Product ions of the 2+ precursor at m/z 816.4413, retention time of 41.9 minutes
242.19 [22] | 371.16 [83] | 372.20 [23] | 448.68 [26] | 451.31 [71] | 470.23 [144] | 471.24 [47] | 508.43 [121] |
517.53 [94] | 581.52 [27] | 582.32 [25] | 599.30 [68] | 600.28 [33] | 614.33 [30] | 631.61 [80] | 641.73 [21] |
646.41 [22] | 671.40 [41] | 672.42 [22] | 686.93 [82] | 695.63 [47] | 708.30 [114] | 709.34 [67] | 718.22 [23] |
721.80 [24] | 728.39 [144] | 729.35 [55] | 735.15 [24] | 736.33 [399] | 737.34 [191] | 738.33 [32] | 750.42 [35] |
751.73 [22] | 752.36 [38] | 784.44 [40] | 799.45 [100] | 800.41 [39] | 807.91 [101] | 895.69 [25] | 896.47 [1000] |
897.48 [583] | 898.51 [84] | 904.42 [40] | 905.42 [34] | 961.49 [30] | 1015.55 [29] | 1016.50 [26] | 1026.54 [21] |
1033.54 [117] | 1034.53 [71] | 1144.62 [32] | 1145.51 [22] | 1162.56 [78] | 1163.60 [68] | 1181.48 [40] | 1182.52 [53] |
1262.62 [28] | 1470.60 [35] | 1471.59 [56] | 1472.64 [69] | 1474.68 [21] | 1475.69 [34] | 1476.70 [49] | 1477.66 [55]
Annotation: 451.31 (y1); 614.33 (y2); 671.40 (y3); 728.39 (y4); 799.45 (y5); 896.47 (y6); 448.68 (y6++); 1033.54 (y7); 517.53 (y7++); 1162.56 (y8); 371.16 (b3); 470.23 (b4); 599.30 (b5); 736.33 (b6); 904.42 (b8); 961.49 (b9); 1181.48 (b11); 1015.55 (y7-H2O); 1144.62 (y8-H2O); 708.30 (a6); 372.20 (b3 isotope); 471.24 (b4 isotope); 600.28 (b5 isotope); 672.42 (y3 isotope); 729.35 (y4 isotope); 737.34 (b6 isotope); 800.41 (y5 isotope); 897.48 (y6 isotope); 1034.53 (y7 isotope)
Best match: [Acetyl]-SIQVEHPAGGYK[TMTpro] (high)
Theoretical neutral mass: 1630.8640 Da; Precursor error: +2.5 ppm; Explained intensity: 71%; From protein: Retinoid isomerohydrolase (RPE65, Q16518); Protein's organism: Homo sapiens; Stretches of unproven order: S1-Q3

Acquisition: The sample was sourced from Homo sapiens. The sample: material: retina (macular punch inferior to fovea); mixed in multiplex: post-mortem interval 12 h and 18 h, 7 donors; fraction: high pH fraction 20% acetonitrile. Digested with trypsin. Note that the data were acquired on Orbitrap Eclipse with CID fragmentation. The fragment scans are low resolution (about ±0.5 m/z).